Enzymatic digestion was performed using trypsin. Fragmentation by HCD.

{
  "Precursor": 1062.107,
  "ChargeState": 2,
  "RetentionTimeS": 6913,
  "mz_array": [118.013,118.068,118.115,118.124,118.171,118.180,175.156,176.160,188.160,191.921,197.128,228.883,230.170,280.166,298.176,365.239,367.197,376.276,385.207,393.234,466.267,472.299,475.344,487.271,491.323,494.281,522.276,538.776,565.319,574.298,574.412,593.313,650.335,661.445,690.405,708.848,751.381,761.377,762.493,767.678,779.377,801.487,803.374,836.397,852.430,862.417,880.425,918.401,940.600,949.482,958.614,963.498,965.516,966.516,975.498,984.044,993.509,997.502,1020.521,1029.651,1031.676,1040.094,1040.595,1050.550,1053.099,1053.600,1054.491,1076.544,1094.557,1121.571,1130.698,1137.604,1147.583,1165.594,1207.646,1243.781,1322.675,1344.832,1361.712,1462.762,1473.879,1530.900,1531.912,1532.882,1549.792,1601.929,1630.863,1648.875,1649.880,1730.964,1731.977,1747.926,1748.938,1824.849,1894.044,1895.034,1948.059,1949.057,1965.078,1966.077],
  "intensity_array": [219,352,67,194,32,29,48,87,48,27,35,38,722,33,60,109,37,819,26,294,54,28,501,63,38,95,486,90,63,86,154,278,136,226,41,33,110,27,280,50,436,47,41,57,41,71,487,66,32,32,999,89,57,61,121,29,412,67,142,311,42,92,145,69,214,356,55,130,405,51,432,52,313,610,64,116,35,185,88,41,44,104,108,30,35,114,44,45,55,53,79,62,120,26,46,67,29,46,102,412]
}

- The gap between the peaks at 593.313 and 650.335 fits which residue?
  Spacing 57.022 -> glycine (G), residue mass 57.021.

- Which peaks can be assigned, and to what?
  - y7, 958.61
- y1, 376.28
- whole tag, 230.17
- b9, 1165.59
- y2, 475.34
- b6, 880.43
- b2, 522.28
- b5, 779.38
- y9, 1130.70
- b7, 993.51
- b8, 1094.56
- precursor-H2O^2 iso1, 1053.60
- b9-H2O, 1147.58
- y8, 1029.65
- b1, 393.23
- y5, 762.49
- b3, 593.31
- y4, 661.45
- precursor-H2O^2, 1053.10
- y11, 1344.83
- y3, 574.41
- b4, 650.34
- b8-H2O, 1076.54
- b7-H2O, 975.50
- b15 iso1, 1748.94
- y10, 1243.78
- y14, 1601.93
- a5, 751.38
- a1, 365.24
- y13 iso1, 1531.91
- y13, 1530.90
- a2, 494.28
- b11, 1361.71
- y15 iso1, 1731.98
- b6-H2O, 862.42
- a3, 565.32
- b15, 1747.93
- a7 iso1, 966.52
- internal PVT, 298.18
- a7, 965.52
- b14 iso1, 1649.88
- y15, 1730.96
- a9, 1137.60
- b14, 1648.88
- y12, 1473.88
- b14-H2O, 1630.86
- a6, 852.43
- b12, 1462.76
- internal PV, 197.13
- b13, 1549.79
- internal PVT-H2O, 280.17
- y7-H2O, 940.60
- internal PVTS, 385.21

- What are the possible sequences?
  [TMT6plex]-YEAGETITAPVTSVVK[TMT6plex]
Est. probability: 99%
Lower-ranked matches: none found

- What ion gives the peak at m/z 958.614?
  Ion: y7. m/z: 958.614. Corresponds to the last 7 residues (PVTSVVK), charge 1+.